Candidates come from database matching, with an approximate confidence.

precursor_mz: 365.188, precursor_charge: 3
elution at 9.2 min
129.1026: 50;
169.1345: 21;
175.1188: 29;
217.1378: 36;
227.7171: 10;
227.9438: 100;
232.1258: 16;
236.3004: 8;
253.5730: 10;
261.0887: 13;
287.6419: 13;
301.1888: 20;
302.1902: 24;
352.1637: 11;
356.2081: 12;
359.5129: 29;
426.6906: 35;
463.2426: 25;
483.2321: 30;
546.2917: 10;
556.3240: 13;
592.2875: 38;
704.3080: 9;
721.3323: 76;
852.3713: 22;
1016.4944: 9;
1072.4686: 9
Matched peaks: 175.1188 y1 +R | 463.2426 y3 +C[+57.0215]K | 232.1258 y3(2+) | 592.2875 y4 +E | 721.3323 y5 +E | 852.3713 y6 +M | 426.6906 y6(2+) | 483.2321 y7(2+) +L | 287.6419 y4-18(2+) | 704.3080 y5-17 | 352.1637 y5-18(2+) | 359.5129 p-17(3+) | 261.0887 internal-ME
Top hit: KLMEEC[+57.0215]KR
Estimated confidence: very strong
Other candidates: nothing close
Modified residues: carbamidomethylation on C6
Molecular formula: C44H80N14O14S2
Monoisotopic mass: 1092.5420 Da
Matched intensity: 51%
Cleavages seen: 6 of 7
Neutral mass: 1092.542 Da

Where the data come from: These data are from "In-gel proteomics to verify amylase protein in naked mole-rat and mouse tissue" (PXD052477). The study's record names Mus musculus and Heterocephalus glaber. The sample: extract: in-gel tryptic digest. enzyme=trypsin. Spectra were recorded on Orbitrap Exploris 480 using HCD fragmentation.